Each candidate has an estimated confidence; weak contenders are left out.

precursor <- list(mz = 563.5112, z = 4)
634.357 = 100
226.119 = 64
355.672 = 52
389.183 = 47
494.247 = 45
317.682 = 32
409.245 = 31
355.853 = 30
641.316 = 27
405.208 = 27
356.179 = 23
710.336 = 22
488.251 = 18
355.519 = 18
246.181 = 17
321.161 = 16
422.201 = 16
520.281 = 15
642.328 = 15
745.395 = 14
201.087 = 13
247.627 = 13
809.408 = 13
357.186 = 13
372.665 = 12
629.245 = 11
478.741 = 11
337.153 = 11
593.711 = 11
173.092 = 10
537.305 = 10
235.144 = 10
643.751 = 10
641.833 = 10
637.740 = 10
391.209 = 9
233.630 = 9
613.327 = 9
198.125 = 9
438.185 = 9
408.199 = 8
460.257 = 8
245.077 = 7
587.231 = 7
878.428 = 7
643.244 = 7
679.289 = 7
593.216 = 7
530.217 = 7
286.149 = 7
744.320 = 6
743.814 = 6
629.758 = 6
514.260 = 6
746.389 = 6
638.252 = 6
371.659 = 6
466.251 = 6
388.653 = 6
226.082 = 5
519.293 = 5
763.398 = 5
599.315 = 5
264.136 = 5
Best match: REAHFCVLAENCDEPQYVK (near certain)
Mods: none
Molecular formula: C97H147N27O31S2
Monoisotopic mass: 2250.0198 Da
Explained intensity: 59%
Bonds covered: 14 of 18
From protein: Small ribosomal subunit protein eS12 (rps-12, P49196)
Species: Caenorhabditis elegans
Precursor neutral mass: 2250.016 Da
Fragment matches:
mz,ion
173.092,internal-EA-CO
198.125,internal-PQ-CO
201.087,internal-EA
226.119,internal-PQ
245.077,internal-DE
246.181,y2
247.627,b4²⁺
286.149,b2
317.682,y5²⁺
321.161,b5²⁺
357.186,b3
372.665,b6²⁺
389.183,internal-PQY
409.245,y3
422.201,b7²⁺
466.251,a4
478.741,b8²⁺
488.251,internal-PQYV
494.247,b4
514.260,b9²⁺
519.293,y4-H2O
520.281,y4-NH3
537.305,y4
634.357,y5
641.316,b5
744.320,b6
745.395,y6-H2O
763.398,y6
878.428,y7

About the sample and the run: Species in the dataset: Caenorhabditis elegans and Homo sapiens. The digesting enzyme was trypsin. Instrument used: Q Exactive HF. Fragmentation used: HCD.